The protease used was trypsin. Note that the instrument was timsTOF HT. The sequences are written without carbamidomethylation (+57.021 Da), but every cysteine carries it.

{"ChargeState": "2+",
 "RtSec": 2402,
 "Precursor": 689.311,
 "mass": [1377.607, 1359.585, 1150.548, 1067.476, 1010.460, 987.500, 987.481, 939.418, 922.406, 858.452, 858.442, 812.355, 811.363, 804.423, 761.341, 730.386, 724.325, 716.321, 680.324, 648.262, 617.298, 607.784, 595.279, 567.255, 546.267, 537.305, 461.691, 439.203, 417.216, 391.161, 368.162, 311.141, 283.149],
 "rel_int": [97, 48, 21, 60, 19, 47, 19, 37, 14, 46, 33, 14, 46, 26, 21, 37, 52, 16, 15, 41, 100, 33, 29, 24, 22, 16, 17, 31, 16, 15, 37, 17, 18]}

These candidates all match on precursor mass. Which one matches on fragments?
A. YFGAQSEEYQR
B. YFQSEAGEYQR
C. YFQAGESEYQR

A.

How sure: secure
Explained peaks: a2 (283.149), b2 (311.141), b3 (368.162), b4 (439.203), b5 (567.255), y4 (595.279), y10++ (607.784), y5 (724.325), y6 (811.363), y7-NH3 (922.406), y7 (939.418), y8 (1010.460), y9 (1067.476), precursor (1377.607)